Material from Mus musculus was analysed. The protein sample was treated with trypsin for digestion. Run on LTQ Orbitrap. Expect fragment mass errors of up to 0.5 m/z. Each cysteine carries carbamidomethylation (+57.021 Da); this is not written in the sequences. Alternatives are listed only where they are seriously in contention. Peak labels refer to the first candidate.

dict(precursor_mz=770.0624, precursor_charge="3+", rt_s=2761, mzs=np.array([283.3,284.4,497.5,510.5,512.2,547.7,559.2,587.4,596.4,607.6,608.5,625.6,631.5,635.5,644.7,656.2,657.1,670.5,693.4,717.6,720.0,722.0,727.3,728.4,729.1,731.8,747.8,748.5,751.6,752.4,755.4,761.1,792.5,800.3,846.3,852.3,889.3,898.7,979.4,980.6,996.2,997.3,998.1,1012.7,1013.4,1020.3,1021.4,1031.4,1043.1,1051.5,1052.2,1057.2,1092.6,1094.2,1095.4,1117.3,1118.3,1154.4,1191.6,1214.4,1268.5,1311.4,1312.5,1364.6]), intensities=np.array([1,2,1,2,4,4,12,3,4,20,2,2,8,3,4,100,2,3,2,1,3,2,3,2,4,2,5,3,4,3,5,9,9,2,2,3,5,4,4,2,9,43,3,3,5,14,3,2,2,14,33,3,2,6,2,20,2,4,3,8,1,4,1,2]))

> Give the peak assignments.
y12++ at 656.2; b10+ at 997.3; y20++ at 1052.2; y11++ at 607.6; y10+ at 1117.3; y9+ at 1020.3; y10++ at 559.2; y11+ at 1214.4; b11+ at 1094.2; y4+ at 512.2; b11++ at 547.7; b18++ at 898.7; b10-H2O+ at 979.4; b13++ at 644.7; y12+ at 1311.4; b12++ at 596.4; b10+ isotope at 998.1; y7+ at 852.3; b12+ at 1191.6; y9+ isotope at 1021.4; b10-H2O+ isotope at 980.6; b14++ at 693.4; y10+ isotope at 1118.3; b11+ isotope at 1095.4; y12+ isotope at 1312.5

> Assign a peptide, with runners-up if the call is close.
1. AK[Label:13C(6)]PPPGGEQEPPPPAPQDVEMK[Label:13C(6)]	0.99

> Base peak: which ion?
m/z 656.2 is assigned as y12++, that is, the last 12 residues (PPPPAPQDVEMK), charge 2+.